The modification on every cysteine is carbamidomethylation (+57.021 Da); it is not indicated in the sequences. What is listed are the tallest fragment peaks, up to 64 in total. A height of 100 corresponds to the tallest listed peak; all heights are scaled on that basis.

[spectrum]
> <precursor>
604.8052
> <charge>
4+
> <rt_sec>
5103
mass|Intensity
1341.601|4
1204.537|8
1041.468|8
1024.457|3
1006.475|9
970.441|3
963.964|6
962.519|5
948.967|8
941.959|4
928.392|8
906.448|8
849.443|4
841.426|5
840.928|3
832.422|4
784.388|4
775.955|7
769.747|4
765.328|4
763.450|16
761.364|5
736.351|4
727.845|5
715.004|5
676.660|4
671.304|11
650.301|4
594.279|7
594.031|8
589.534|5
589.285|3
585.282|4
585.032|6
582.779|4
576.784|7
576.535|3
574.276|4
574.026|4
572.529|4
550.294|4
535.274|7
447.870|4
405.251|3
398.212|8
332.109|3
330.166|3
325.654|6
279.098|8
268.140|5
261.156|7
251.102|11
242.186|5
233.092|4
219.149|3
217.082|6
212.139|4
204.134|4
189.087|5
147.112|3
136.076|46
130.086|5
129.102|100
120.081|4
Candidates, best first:
1. IKYDSELLLHYLYDDHHNK | 99%
Elemental formula: C111H162N28O33; Calculated monoisotopic mass: 2415.1859 Da
Interpreted peaks: 129.102: y1-18 | 130.086: y1-17 | 136.076: immonium Y | 147.112: y1 | 189.087: int SE-28 | 217.082: int SE | 242.186: b2 | 251.102: int YD-28 | 261.156: y2 | 268.140: y4^2 | 279.098: int YD | 325.654: y5^2 | 330.166: int SEL | 332.109: int DSE | 398.212: y3 | 405.251: b3 | 447.870: y10^3 | 535.274: y4 | 576.535: y18^4 | 576.784: y18^4+i | 650.301: y5 | 671.304: y10^2 | 727.845: y11^2 | 736.351: b6 | 765.328: y6 | 784.388: y12^2 | 840.928: y13^2 | 841.426: y13^2+i | 849.443: b7 | 928.392: y7 | 948.967: y15^2 | 962.519: b8 | 1006.475: y16^2 | 1024.457: y8-17 | 1041.468: y8 | 1204.537: y9 | 1341.601: y10

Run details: Digestion: trypsin. The mass spectrometer used was Orbitrap Exploris 480, with HCD as the fragmentation method.